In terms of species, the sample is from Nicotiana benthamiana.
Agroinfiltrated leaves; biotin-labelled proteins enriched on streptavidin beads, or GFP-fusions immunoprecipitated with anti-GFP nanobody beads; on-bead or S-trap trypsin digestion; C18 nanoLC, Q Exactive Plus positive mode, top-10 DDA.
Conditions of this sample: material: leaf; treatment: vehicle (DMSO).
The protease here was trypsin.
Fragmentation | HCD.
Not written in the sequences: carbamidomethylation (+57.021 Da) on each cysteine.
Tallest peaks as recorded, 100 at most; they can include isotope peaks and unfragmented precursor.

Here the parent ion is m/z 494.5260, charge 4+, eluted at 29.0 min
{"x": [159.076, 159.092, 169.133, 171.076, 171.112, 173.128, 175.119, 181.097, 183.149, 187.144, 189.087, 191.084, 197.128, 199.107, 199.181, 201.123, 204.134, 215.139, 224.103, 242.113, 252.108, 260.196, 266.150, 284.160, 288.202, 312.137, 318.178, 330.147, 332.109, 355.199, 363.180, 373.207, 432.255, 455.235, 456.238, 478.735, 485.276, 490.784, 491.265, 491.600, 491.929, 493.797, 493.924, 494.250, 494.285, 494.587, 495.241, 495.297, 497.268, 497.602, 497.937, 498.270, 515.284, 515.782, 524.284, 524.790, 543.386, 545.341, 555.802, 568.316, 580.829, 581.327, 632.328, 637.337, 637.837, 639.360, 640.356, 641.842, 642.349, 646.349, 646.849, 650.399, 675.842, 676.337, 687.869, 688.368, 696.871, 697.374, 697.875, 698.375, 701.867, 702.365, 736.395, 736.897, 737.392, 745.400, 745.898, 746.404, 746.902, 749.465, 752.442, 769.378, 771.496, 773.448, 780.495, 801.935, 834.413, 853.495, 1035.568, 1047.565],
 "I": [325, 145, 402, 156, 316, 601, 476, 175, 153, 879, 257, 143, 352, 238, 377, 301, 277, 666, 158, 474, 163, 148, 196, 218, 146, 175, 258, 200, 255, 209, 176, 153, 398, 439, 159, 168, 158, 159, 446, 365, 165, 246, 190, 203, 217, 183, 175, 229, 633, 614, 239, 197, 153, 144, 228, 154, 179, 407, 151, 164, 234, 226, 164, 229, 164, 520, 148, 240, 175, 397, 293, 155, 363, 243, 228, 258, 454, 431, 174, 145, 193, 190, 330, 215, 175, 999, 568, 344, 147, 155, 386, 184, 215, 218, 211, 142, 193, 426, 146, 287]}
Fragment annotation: 204.13 -> y2 +GK | 318.18 -> y3 +N | 455.24 -> y4 +H | 568.32 -> y5 +I | 639.36 -> y6 +A | 752.44 -> y7 +I | 853.50 -> y8 +T | 1047.57 -> y10 +GH | 524.28 -> y10^2 | 580.83 -> y11^2 +I | 646.35 -> y12^2 +M | 696.87 -> y13^2 +T | 745.40 -> y14^2 +P | 497.27 -> y14^3 | 801.94 -> y15^2 +I | 159.08 -> b2 +AS | 373.21 -> b4 +TI | 515.28 -> y10-H2O^2 | 637.34 -> y12-H2O^2 | 687.87 -> y13-H2O^2 | 688.37 -> y13-NH3^2 | 736.40 -> y14-H2O^2 | 242.11 -> b3-H2O | 355.20 -> b4-H2O | 312.14 -> internal PTM-H2O | 330.15 -> internal PTM | 456.24 -> y4 13C | 497.60 -> y14^3 13C | 497.94 -> y14^3 13C2 | 498.27 -> y14^3 13C3 | 515.78 -> y10-H2O^2 13C | 524.79 -> y10^2 13C | 581.33 -> y11^2 13C | 637.84 -> y12-H2O^2 13C | 646.85 -> y12^2 13C | 697.37 -> y13^2 13C | 697.88 -> y13^2 13C2 | 698.38 -> y13^2 13C3 | 736.90 -> y14-H2O^2 13C | 737.39 -> y14-H2O^2 13C2 | 745.90 -> y14^2 13C | 746.40 -> y14^2 13C2 | 746.90 -> y14^2 13C3
Possible sequences:
1. ASTIIPTMIGHTIAIHNGK (99%)
Elemental formula: C87H147N25O25S; Precursor mass error: +1.4 ppm; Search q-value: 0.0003; Source protein: Small ribosomal subunit protein uS19c (rps19, Q3C1N7); Measured neutral mass: 1974.075 Da